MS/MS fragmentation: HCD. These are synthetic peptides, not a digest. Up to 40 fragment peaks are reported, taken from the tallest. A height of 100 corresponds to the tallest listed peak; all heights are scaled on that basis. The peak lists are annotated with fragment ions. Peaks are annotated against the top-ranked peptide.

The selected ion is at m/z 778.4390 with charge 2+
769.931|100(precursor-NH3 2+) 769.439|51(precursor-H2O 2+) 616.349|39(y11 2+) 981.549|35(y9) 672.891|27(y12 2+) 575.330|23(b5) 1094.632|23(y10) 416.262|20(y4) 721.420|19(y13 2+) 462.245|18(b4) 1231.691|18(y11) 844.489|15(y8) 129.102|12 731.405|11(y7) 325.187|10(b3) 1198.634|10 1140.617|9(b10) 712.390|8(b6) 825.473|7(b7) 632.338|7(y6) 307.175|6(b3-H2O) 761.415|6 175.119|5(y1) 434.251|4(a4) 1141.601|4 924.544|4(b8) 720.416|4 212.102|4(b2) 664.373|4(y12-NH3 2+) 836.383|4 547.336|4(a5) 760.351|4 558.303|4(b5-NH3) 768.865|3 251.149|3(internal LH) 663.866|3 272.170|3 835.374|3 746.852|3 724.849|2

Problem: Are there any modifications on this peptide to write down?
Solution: The answer is no.

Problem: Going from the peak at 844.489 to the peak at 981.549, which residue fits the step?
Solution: Gap: 137.060 | Match: histidine (H) | Residue mass: 137.059

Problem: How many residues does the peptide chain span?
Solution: 14 residues.

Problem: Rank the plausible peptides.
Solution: NPLHLHLVTDAVAR (0.99)

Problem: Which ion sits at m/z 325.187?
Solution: Ion b3 is the peak at m/z 325.187: the first 3 residues (NPL), charge 1+.